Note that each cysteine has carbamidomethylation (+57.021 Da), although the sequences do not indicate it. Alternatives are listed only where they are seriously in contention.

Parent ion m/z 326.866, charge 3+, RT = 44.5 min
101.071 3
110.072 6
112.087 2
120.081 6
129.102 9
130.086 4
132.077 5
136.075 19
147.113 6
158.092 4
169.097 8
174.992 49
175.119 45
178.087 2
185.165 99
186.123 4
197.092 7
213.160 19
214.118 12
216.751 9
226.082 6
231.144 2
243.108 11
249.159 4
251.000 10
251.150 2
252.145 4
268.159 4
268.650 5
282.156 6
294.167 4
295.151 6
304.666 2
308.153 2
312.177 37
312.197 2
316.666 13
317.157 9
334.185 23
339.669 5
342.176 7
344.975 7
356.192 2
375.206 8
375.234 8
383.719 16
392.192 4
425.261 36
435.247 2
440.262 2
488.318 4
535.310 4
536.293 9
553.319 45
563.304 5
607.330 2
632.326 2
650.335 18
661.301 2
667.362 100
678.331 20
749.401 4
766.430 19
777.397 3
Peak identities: 101.071: imm Q, 110.072: imm H, 112.087: imm R-NH3, 158.092: y1-NH3, 175.119: y1, 185.165: a2, 186.123: internal-VN-CO, 213.160: b2, 214.118: internal-VN, 243.108: internal-NQ, 251.150: internal-LH, 268.650: y4-NH3++, 294.167: y2-H2O, 295.151: y2-NH3, 312.177: y2, 334.185: y5++, 342.176: internal-VNQ, 356.192: internal-NQL, 375.206: y6-NH3++, 383.719: y6++, 425.261: y3, 440.262: y7++, 535.310: y4-H2O, 536.293: y4-NH3, 553.319: y4, 650.335: y5-NH3, 667.362: y5, 749.401: y6-NH3, 766.430: y6
Possible peptides:
- VIVNQLHR	0.99
Explained intensity: 69%
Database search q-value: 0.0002
Neutral mass: 977.576 Da

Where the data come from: organism=Nautilia sp. PV-1. Experimental condition: strain: PV-1; material: cells; genome: NZ_CP026530. The digesting enzyme was trypsin. The mass spectrometer was Q Exactive HF.